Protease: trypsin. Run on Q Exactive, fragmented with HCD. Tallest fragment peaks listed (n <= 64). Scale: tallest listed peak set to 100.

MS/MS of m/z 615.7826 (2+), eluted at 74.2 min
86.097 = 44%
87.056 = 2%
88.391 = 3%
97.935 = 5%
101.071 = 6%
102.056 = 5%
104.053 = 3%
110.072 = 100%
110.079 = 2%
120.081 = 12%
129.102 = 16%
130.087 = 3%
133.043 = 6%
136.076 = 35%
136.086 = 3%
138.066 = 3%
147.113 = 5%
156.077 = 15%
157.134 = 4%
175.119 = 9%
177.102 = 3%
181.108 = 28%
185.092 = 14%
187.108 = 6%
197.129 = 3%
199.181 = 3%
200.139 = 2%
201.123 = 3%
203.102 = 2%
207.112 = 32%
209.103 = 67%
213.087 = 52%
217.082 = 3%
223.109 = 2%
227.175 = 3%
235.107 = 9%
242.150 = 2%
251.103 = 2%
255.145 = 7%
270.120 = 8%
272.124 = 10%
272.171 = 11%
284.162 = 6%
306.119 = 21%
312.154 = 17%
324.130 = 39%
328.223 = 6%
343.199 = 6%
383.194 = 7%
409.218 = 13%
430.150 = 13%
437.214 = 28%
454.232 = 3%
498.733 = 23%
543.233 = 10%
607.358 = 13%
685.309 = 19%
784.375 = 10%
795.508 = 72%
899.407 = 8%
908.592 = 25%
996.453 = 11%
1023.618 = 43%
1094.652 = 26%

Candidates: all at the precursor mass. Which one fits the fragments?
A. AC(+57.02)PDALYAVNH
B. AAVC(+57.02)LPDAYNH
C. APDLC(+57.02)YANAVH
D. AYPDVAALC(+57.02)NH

Candidate D. How many b and y ions does each candidate match? 2 for A, 3 for B, 2 for C and 10 for D.

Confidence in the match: 0.99
Peak annotations: 86.10 (L/I immonium), 87.06 (N immonium), 110.07 (H immonium), 133.04 (C(cam) immonium), 136.08 (Y immonium), 138.07 (y1-H2O+), 156.08 (y1+), 207.11 (a2+), 235.11 (b2+), 242.15 (int VAA), 270.12 (y2+), 312.15 (int PDV), 383.19 (int PDVA), 430.15 (y3+), 454.23 (int PDVAA), 498.73 (y9++), 543.23 (y4+), 685.31 (y6+), 784.38 (y7+), 899.41 (y8+), 996.45 (y9+)